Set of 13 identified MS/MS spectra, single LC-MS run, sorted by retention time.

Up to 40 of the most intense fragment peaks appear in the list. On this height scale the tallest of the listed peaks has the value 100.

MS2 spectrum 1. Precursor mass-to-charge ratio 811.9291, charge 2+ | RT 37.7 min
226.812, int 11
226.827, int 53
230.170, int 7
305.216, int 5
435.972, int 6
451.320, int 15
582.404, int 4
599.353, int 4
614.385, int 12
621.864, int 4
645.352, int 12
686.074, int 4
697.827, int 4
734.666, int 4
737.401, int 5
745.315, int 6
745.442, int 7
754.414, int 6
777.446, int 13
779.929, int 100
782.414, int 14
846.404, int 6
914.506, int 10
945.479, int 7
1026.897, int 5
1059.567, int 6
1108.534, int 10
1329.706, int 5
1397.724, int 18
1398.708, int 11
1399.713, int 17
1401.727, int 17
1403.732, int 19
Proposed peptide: [+304.2071]-M[+15.9949]QEHYYK[+304.2071]
Match probability: 90%
Monoisotopic mass: 1621.8420 Da
Precursor mass error: +1.0 ppm
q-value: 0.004
Peak labels: 305.22 is tag ion | 451.32 is y(1) | 614.39 is y(2) | 645.35 is b(3)-CH4SO | 777.45 is y(3) | 779.93 is p-CH4SO^2 | 782.41 is b(4)-CH4SO | 846.40 is b(4) | 914.51 is y(4) | 945.48 is b(5)-CH4SO | 1108.53 is b(6)-CH4SO

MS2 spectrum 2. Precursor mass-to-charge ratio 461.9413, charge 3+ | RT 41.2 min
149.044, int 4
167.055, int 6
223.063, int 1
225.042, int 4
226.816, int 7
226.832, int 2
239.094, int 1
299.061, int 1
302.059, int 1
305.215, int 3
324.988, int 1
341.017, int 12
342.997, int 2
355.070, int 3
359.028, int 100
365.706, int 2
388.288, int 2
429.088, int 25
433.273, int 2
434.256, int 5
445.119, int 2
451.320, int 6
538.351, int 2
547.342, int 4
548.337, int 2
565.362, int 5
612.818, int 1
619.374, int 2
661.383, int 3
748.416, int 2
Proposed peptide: [+304.2071]-ELNSANK[+304.2071]
Match probability: 90%
Monoisotopic mass: 1382.8015 Da
Precursor mass error: +0.4 ppm
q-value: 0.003
Peak labels: 305.22 is tag ion | 434.26 is b(1) | 451.32 is y(1) | 547.34 is b(2) | 548.34 is y(2)-NH3 | 565.36 is y(2) | 619.37 is y(3)-NH3 | 661.38 is b(3) | 748.42 is b(4)

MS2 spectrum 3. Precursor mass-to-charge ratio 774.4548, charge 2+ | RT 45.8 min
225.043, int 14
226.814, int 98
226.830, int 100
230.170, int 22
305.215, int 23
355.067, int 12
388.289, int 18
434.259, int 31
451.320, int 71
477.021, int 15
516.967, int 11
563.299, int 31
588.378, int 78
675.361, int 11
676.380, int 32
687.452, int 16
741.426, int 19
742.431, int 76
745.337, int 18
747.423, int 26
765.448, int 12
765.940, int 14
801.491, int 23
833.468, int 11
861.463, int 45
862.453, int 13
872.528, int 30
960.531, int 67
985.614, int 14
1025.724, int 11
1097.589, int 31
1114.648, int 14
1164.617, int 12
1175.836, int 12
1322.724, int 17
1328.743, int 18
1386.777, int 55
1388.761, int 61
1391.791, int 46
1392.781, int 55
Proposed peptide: [+304.2071]-EEIANVHK[+304.2071]
Match probability: 99%
Monoisotopic mass: 1546.8964 Da
Precursor mass error: -0.9 ppm
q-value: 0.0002
Peak labels: 305.22 is tag ion | 434.26 is b(1) | 451.32 is y(1) | 563.30 is b(2) | 588.38 is y(2) | 676.38 is b(3) | 687.45 is y(3) | 747.42 is b(4) | 765.45 is p-H2O^2 | 765.94 is p-NH3^2 | 801.49 is y(4) | 833.47 is a(5) | 861.46 is b(5) | 872.53 is y(5) | 960.53 is b(6) | 985.61 is y(6) | 1097.59 is b(7) | 1114.65 is y(7)

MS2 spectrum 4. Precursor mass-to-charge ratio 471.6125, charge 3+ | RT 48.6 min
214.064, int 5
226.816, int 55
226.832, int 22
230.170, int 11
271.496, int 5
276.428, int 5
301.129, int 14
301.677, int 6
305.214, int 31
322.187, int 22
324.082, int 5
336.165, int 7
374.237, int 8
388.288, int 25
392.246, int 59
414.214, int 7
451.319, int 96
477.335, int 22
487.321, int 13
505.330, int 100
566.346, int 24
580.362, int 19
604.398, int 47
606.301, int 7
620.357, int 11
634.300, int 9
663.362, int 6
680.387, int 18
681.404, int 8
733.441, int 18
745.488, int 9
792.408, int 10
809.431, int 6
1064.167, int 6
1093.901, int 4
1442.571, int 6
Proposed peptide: [+304.2071]-SLVENDK[+304.2071]
Match probability: 99%
Monoisotopic mass: 1411.8168 Da
Precursor mass error: -0.8 ppm
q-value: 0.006
Peak labels: 305.21 is tag ion | 392.25 is b(1) | 451.32 is y(1) | 477.34 is a(2) | 487.32 is b(2)-H2O | 505.33 is b(2) | 566.35 is y(2) | 604.40 is b(3) | 663.36 is y(3)-NH3 | 680.39 is y(3) | 733.44 is b(4) | 792.41 is y(4)-NH3 | 809.43 is y(4)

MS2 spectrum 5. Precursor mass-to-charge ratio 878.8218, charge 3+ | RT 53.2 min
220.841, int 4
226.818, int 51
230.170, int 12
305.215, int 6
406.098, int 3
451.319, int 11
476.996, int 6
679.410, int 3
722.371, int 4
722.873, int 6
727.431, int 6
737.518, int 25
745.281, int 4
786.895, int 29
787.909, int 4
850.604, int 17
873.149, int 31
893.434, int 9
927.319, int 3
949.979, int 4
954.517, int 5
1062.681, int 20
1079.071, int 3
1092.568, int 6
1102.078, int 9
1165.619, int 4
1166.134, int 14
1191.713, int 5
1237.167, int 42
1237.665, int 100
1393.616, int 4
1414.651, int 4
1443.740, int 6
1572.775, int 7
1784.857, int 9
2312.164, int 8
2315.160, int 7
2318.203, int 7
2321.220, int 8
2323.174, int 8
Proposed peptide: [+304.2071]-K[+304.2071]LPDESSGAREEFEK[+304.2071]
Match probability: 90%
Monoisotopic mass: 2633.4482 Da
Precursor mass error: -1.8 ppm
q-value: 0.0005
Peak labels: 305.22 is tag ion | 451.32 is y(1) | 722.37 is y(10)^2 | 722.87 is y(10)^2 13C | 727.43 is y(3) | 737.52 is b(1) | 786.90 is y(11)^2 | 850.60 is b(2) | 873.15 is p-NH3^3 | 954.52 is b(12)^2 | 1062.68 is b(4) | 1092.57 is b(14)^2 | 1191.71 is b(5) | 1443.74 is y(10) | 1572.78 is y(11) | 1784.86 is y(13)

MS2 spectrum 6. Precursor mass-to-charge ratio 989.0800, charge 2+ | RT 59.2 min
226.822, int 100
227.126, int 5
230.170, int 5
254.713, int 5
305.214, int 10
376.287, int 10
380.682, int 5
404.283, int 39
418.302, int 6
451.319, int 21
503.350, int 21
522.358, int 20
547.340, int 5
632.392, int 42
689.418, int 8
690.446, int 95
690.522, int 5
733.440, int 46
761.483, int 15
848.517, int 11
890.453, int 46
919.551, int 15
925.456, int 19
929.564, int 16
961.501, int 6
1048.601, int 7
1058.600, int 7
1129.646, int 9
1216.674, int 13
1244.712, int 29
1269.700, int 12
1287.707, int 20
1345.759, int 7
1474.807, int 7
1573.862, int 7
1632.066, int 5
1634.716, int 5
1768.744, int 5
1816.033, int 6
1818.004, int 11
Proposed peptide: [+304.2071]-VVETPVEASAPAAK[+304.2071]
Match probability: 99%
Monoisotopic mass: 1976.1439 Da
Precursor mass error: +0.8 ppm
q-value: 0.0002
Peak labels: 305.21 is tag ion | 376.29 is a(1) | 404.28 is b(1) | 451.32 is y(1) | 503.35 is b(2) | 522.36 is y(2) | 632.39 is b(3) | 690.45 is y(4) | 733.44 is b(4) | 761.48 is y(5) | 848.52 is y(6) | 919.55 is y(7) | 929.56 is b(6) | 1048.60 is y(8) | 1058.60 is b(7) | 1129.65 is b(8) | 1216.67 is b(9) | 1244.71 is y(10) | 1269.70 is b(10)-H2O | 1287.71 is b(10) | 1345.76 is y(11) | 1474.81 is y(12) | 1573.86 is y(13)

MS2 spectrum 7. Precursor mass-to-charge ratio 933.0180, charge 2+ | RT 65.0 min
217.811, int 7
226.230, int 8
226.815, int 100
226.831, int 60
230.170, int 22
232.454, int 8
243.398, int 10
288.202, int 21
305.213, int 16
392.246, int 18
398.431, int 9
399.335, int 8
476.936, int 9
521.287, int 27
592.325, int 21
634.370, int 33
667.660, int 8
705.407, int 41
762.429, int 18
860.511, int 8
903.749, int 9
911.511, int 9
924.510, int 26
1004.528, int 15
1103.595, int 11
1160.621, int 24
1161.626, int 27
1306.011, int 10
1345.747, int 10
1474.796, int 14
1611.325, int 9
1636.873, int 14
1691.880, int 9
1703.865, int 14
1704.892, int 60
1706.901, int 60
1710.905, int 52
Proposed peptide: [+304.2071]-SEALGVSTVTAGAELR
Match probability: 90%
Monoisotopic mass: 1864.0226 Da
Precursor mass error: -0.6 ppm
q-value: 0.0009
Peak labels: 288.20 is y(2) | 305.21 is tag ion | 392.25 is b(1) | 521.29 is b(2) | 592.33 is b(3) | 705.41 is b(4) | 762.43 is b(5) | 924.51 is p-NH3^2 | 1004.53 is y(10) | 1103.60 is y(11) | 1160.62 is y(12) | 1161.63 is y(12) 13C

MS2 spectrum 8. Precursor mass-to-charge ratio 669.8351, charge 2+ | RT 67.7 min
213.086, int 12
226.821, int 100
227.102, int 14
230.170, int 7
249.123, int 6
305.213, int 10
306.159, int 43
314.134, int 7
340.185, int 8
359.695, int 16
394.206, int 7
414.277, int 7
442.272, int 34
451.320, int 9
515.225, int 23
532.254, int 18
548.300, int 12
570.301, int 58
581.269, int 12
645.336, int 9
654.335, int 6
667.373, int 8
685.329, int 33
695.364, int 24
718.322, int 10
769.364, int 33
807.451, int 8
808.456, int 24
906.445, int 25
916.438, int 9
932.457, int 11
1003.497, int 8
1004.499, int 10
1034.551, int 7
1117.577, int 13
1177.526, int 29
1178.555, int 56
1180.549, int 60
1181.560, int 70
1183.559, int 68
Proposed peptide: [+304.2071]-YADDFFTR
Match probability: 90%
Monoisotopic mass: 1337.6577 Da
Precursor mass error: -1.5 ppm
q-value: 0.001
Peak labels: 305.21 is tag ion | 570.30 is y(4) | 654.34 is b(3) | 685.33 is y(5) | 769.36 is b(4) | 916.44 is b(5)
Probably co-isolated: [+304.2071]-HFESTPDTPEIIATIHGEGYR, charge 4, m/z 669.34; its peaks: 581.27 is y(5) | 718.32 is y(6) | 932.46 is y(8) | 1003.50 is y(9)

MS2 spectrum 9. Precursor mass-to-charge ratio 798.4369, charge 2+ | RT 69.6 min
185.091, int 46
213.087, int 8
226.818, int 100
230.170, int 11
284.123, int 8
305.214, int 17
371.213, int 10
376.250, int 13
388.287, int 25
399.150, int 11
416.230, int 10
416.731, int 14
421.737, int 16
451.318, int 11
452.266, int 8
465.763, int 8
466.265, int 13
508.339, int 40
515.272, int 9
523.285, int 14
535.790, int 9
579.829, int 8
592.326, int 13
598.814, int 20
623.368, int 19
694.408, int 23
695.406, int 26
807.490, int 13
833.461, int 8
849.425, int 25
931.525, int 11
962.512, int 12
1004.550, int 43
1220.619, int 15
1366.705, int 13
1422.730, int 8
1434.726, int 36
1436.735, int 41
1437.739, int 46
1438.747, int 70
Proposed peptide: [+304.2071]-ATDQEIFQAIR
Match probability: 90%
Monoisotopic mass: 1594.8640 Da
Precursor mass error: -3.0 ppm
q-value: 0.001
Peak labels: 305.21 is tag ion | 376.25 is b(1) | 592.33 is b(3) | 849.43 is b(5) | 962.51 is b(6) | 1004.55 is y(8) | 1220.62 is y(10)

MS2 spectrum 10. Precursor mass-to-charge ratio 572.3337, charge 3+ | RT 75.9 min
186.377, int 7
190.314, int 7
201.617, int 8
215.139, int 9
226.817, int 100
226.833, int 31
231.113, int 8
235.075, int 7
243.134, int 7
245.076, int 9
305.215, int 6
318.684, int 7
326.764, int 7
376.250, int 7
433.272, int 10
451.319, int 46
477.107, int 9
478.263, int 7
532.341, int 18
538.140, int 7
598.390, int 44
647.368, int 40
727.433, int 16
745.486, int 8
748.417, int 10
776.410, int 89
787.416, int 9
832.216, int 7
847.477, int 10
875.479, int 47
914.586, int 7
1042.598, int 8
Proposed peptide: [+304.2071]-AGVDEVIEFK[+304.2071]
Match probability: 99%
Monoisotopic mass: 1713.9798 Da
Precursor mass error: -0.3 ppm
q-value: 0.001
Peak labels: 215.14 is int(IE-CO) | 243.13 is int(IE) | 245.08 is int(DE) | 305.22 is tag ion | 376.25 is b(1) | 433.27 is b(2) | 451.32 is y(1) | 532.34 is b(3) | 598.39 is y(2) | 647.37 is b(4) | 727.43 is y(3) | 748.42 is a(5) | 776.41 is b(5) | 875.48 is b(6)

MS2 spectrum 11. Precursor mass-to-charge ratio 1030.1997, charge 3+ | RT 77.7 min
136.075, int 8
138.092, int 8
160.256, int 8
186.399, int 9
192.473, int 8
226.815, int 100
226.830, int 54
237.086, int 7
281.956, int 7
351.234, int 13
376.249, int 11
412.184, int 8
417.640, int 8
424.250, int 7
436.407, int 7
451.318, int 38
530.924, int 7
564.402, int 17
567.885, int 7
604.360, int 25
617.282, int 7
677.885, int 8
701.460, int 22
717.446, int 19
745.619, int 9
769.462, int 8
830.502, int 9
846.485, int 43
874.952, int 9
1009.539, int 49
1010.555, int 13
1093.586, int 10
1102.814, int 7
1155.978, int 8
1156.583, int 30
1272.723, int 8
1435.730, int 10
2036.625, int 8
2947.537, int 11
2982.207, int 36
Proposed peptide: [+304.2071]-ALDIEYM[+15.9949]PAQDYSGLDGVEHIK[+304.2071]
Match probability: 90%
Monoisotopic mass: 3087.5720 Da
Precursor mass error: +1.7 ppm
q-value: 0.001
Peak labels: 136.08 is immonium Y | 351.23 is y(3)^2 | 376.25 is b(1) | 412.18 is int(PAQD) | 451.32 is y(1) | 564.40 is y(2) | 604.36 is b(3) | 701.46 is y(3) | 717.45 is b(4) | 830.50 is y(4) | 846.49 is b(5) | 1009.54 is b(6) | 1156.58 is b(7)

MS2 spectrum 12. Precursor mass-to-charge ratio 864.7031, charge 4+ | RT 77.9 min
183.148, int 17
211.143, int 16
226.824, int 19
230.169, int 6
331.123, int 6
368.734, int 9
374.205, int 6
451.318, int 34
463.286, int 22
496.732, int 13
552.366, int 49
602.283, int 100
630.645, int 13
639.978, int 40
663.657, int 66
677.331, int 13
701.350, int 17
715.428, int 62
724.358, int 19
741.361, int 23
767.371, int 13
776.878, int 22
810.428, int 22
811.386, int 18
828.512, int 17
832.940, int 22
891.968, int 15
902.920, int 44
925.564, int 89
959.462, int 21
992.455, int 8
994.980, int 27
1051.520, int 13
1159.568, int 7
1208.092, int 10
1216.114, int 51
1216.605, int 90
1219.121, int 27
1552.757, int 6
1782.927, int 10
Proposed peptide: [+304.2071]-ADRDDDTIFQAHDIALSENVPLYTK[+304.2071]
Match probability: 99%
Monoisotopic mass: 3454.7866 Da
Precursor mass error: -0.9 ppm
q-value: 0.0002
Peak labels: 183.15 is int(PL-CO) | 211.14 is int(PL) | 331.12 is int(SEN) | 374.21 is int(PLY) | 451.32 is y(1) | 463.29 is y(5)^2 | 496.73 is b(6)^2 | 552.37 is y(2) | 602.28 is b(13)^3 | 639.98 is b(14)^3 | 663.66 is b(15)^3 | 677.33 is b(9)^2 | 701.35 is b(16)^3 | 715.43 is y(3) | 741.36 is b(10)^2 | 776.88 is b(11)^2 | 811.39 is b(19)^3 | 828.51 is y(4) | 902.92 is b(13)^2 | 925.56 is y(5) | 959.46 is b(14)^2 | 992.46 is b(6) | 994.98 is b(15)^2 | 1051.52 is b(16)^2 | 1159.57 is b(18)^2 | 1552.76 is b(11)

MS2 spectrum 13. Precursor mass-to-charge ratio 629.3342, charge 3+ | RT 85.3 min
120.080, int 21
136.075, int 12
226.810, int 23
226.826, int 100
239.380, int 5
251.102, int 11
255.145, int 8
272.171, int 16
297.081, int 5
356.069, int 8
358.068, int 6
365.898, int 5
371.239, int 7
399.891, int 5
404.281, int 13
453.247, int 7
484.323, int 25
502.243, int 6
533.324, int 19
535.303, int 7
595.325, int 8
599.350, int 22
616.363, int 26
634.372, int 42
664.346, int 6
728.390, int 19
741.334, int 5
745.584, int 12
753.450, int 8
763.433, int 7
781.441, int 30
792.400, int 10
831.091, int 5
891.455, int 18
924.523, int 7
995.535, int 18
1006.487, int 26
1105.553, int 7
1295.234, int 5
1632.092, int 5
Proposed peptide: [+304.2071]-VETFVDYEDLVPR
Match probability: 99%
Monoisotopic mass: 1884.9794 Da
Precursor mass error: +0.7 ppm
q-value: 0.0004
Peak labels: 120.08 is immonium F | 136.08 is immonium Y | 255.15 is y(2)-NH3 | 272.17 is y(2) | 371.24 is y(3) | 404.28 is b(1) | 484.32 is y(4) | 533.32 is b(2) | 599.35 is y(5) | 616.36 is b(3)-H2O | 634.37 is b(3) | 728.39 is y(6) | 753.45 is a(4) | 763.43 is b(4)-H2O | 781.44 is b(4) | 891.46 is y(7) | 995.54 is b(6) | 1006.49 is y(8) | 1105.55 is y(9)

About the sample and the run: Biological source: Bdellovibrio bacteriovorus HD100. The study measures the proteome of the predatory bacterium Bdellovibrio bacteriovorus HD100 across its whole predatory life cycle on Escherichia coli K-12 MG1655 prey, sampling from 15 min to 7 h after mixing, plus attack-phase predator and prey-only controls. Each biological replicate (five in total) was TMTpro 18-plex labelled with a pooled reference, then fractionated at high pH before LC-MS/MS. Recorded for this sample: strain: HD100 and K-12 MG1655; material: cell pellet; genotype: wild type; medium: Ca/HEPES buffer. Proteolytic enzyme: trypsin. Spectra were acquired on Orbitrap Fusion Lumos.